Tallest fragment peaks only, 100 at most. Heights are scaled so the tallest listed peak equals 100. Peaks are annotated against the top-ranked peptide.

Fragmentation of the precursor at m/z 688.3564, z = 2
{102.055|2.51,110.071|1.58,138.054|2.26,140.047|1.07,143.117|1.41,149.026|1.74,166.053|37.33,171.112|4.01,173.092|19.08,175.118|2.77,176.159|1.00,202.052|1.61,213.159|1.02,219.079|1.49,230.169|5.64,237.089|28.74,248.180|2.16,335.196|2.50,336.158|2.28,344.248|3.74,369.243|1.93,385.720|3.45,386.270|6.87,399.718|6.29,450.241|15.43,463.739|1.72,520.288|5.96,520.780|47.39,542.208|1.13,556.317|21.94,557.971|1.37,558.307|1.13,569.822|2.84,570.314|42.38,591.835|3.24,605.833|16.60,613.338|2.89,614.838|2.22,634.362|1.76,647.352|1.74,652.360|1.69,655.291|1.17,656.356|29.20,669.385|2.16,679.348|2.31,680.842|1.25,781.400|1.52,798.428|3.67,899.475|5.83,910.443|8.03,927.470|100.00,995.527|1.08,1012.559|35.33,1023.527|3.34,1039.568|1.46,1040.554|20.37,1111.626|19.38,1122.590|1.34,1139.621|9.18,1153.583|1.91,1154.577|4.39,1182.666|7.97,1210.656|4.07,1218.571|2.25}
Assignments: 166.053 y1 +M(ox), 237.089 y2 +A, 336.158 y3 +V, 386.270 b1 +(tmt)-R, 669.385 b4 +PGE, 798.428 b5 +E, 399.718 b5++, 927.470 b6 +E, 1040.554 b7 +I, 520.780 b7++, 1139.621 b8 +V, 570.314 b8++, 1210.656 b9 +A, 605.833 b9++, 173.092 y2-CH4SO, 219.079 y2-H2O, 652.360 b4-NH3, 781.400 b5-NH3, 910.443 b6-NH3, 1023.527 b7-NH3, 1122.590 b8-NH3, 899.475 a6, 1012.559 a7, 1111.626 a8, 1182.666 a9, 656.356 precursor-CH4SO++, 679.348 precursor-H2O++, 143.117 int. VA-CO, 171.112 int. VA, 213.159 int. IV, 542.208 int. PGEEE, 655.291 int. PGEEEI, 102.055 imm(E), 230.169 cleaved tag
Top candidate: (tmt)-RPGEEEIVAM(ox)
How sure: 0.99
Could also be: n/a
Mods: a TMT 6/10/11-plex tag on the N-terminus and oxidation on M10
Precursor mass error: -2.4 ppm
Intensity explained: 83%
Backbone bonds with an ion: 7 of 9
Organism: Nematostella vectensis
Neutral mass: 1374.698 Da
Termini: one end was not made by the enzyme

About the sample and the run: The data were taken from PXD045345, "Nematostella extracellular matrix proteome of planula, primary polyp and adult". The specimen is from Nematostella vectensis. Conditions of this sample: material: decellularized mesoglea (extracellular matrix). Proteins were digested with trypsin. The instrument was Q Exactive.